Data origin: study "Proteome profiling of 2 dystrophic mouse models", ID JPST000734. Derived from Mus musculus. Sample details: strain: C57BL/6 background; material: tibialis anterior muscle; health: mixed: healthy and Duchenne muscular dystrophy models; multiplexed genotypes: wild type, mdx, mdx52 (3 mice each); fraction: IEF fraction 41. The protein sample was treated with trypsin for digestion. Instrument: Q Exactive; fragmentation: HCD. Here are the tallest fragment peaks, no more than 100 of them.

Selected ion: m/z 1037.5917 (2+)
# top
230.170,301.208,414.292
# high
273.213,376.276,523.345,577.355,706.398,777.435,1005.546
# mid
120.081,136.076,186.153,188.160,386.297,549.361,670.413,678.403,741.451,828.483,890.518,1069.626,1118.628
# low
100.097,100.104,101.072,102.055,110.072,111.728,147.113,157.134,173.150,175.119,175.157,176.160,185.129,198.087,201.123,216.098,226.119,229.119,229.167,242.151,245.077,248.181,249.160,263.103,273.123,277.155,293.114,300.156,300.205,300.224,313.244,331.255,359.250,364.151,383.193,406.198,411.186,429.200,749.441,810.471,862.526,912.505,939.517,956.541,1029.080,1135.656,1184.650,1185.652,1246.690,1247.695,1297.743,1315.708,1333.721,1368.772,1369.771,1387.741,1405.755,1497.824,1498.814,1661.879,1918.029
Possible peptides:
1) (+229.16)-ALYEALDLQSAFFK(+229.16) (very strong)
Elemental formula: C93[13C]8H154N18[15N]2O26
Precursor mass error: +6.6 ppm
Intensity explained: 91%
Backbone bonds with an ion: 13 of 13
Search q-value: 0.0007
Protein's organism: Mus musculus
Neutral mass: 2073.169 Da
Explained peaks: 376.276 is y1, 523.345 is y2, 670.413 is y3, 741.451 is y4, 828.483 is y5, 956.541 is y6, 1069.626 is y7, 1184.650 is y8, 1297.743 is y9, 1368.772 is y10, 1497.824 is y11, 301.208 is b1, 414.292 is b2, 577.355 is b3, 706.398 is b4, 777.435 is b5, 890.518 is b6, 1005.546 is b7, 1118.628 is b8, 1246.690 is b9, 1333.721 is b10, 359.250 is y1-NH3, 810.471 is y5-H2O, 939.517 is y6-NH3, 1315.708 is b10-H2O, 1387.741 is b11-NH3, 273.213 is a1, 386.297 is a2, 549.361 is a3, 678.403 is a4, 749.441 is a5, 862.526 is a6, 1029.080 is prec-NH3++, 157.134 is int AL-CO, 185.129 is int AL, 198.087 is int QS-H2O, 201.123 is int LD-CO, 216.098 is int QS, 229.119 is int LD, 242.151 is int LQ, 249.160 is int LY-CO, 277.155 is int LY, 293.114 is int YE, 300.156 is int ALD, 364.151 is int YEA, 406.198 is int LYE, 429.200 is int EALD, 101.072 is immonium Q, 102.055 is immonium E, 120.081 is immonium F, 136.076 is immonium Y, 230.170 is whole tag, 1185.652 is y8 isotope, 1247.695 is b9 isotope, 1369.771 is y10 isotope